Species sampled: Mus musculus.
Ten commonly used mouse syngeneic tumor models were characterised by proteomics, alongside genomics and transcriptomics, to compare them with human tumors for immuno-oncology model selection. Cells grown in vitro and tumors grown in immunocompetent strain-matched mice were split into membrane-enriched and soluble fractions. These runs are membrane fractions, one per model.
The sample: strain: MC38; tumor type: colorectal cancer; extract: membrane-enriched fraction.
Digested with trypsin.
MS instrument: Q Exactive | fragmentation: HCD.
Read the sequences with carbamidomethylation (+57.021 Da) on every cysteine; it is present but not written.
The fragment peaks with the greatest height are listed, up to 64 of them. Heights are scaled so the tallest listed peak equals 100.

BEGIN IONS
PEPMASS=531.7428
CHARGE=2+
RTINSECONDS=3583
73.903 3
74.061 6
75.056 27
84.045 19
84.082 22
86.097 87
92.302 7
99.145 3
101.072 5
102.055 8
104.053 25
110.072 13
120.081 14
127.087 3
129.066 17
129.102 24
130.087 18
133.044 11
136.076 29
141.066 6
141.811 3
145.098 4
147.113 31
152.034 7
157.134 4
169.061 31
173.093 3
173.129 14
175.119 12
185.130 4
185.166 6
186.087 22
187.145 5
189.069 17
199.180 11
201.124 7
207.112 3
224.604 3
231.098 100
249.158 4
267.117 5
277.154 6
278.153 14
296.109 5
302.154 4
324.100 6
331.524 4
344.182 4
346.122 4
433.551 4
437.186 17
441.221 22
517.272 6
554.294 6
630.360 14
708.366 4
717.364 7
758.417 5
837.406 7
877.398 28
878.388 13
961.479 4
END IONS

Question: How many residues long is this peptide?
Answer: Its length is 8 residues.

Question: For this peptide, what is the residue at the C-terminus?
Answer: Lysine (K)

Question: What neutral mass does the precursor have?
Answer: Taking the proton mass 1.00728 off the m/z and then multiplying by 2 gives 1061.471 Da.

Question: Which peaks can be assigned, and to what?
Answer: 86.10 -> imm(L/I); 147.11 -> y1; 169.06 -> b2-NH3; 136.08 -> imm(Y); 877.40 -> y6; 104.05 -> imm(M); 129.10 -> y1-H2O; 441.22 -> y3; 84.08 -> imm(K-NH3); 186.09 -> b2; 84.05 -> imm(Q-NH3); 130.09 -> y1-NH3; 437.19 -> int CYL; 278.15 -> y2; 133.04 -> imm(C(cam)); 717.36 -> y5; 554.29 -> y4; 101.07 -> imm(Q); 346.12 -> b3

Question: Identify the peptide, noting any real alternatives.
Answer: GQCYLYMK
Est. probability: 0.99

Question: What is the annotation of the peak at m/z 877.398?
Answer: Identity of m/z 877.398: y6 - the last 6 residues (CYLYMK), charge 1+.

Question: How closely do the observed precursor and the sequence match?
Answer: With a calculated m/z of 531.7410, the error comes to +3.4 ppm.